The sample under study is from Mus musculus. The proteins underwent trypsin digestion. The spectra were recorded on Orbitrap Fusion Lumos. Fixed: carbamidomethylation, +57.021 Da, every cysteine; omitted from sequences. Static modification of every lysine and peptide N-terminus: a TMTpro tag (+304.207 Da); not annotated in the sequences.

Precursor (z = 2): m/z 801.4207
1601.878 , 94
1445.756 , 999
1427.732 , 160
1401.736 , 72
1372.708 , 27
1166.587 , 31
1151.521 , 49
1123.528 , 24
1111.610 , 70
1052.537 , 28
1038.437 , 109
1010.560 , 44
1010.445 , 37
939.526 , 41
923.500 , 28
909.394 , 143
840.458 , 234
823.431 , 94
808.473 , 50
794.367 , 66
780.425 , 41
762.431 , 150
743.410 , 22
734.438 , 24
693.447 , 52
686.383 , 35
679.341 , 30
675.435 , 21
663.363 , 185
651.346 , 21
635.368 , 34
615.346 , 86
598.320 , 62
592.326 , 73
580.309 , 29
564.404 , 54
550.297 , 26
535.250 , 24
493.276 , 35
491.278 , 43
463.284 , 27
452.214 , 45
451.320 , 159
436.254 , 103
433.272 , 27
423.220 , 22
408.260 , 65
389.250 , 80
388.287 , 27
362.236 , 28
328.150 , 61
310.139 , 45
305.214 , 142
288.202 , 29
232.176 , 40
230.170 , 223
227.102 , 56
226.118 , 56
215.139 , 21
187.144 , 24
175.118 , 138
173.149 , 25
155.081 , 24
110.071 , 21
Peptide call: MGGEDDELK (near certain)
Theoretical neutral mass: 1600.8264 Da
Explained intensity: 26%
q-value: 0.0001
Species: Mus musculus
Measured neutral mass: 1600.827 Da
Fragment assignments:
- intact tag, 305.214
- a1, 408.260
- b1, 436.254
- y1, 451.320
- b2, 493.276
- b3, 550.297
- y2, 564.404
- a4, 651.346
- y3-H2O, 675.435
- b4, 679.341
- y3, 693.447
- b5, 794.367
- y4, 808.473
- b6, 909.394
- y5, 923.500
- a7, 1010.445
- b7, 1038.437
- y6, 1052.537
- a8, 1123.528
- b8, 1151.521
- y8, 1166.587
Looks chimeric with: GETAVPGAPETLR (2+, m/z 801.44): y1 175.118, y2 288.202, y3 389.250, b2 491.278, b3 592.326, y5 615.346, b4 663.363, y6 686.383, b5 762.431, y8 840.458, y9 939.526, y10 1010.560, y11 1111.610